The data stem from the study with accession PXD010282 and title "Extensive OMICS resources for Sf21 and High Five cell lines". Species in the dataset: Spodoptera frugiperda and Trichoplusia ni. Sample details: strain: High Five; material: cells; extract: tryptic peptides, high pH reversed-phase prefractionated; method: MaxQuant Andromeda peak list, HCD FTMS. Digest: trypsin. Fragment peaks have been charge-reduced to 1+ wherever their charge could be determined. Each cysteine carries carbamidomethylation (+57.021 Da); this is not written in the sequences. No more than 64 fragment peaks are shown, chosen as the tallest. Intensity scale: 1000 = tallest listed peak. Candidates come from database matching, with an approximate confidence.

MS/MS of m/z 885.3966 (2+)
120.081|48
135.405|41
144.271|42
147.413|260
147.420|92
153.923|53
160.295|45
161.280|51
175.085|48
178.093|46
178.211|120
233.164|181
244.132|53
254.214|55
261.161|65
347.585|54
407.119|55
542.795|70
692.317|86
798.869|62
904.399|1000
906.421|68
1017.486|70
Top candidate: LFTDM[Oxidation]ELPDAWEMR [very likely]
Elemental formula: C78H116N18O25S2 | Mass error: -0.8 ppm | Intensity explained: 54% | Backbone bonds with an ion: 4 of 13 | Observed mass: 1768.779 Da | Order taken from the database: L1-F2, T3-E6, P8-D9, A10-R14
Peak assignments:
* 692.317 = y5+
* 904.399 = y7+
* 1017.486 = y8+
* 261.161 = b2+
* 233.164 = a2+
* 120.081 = Imm-F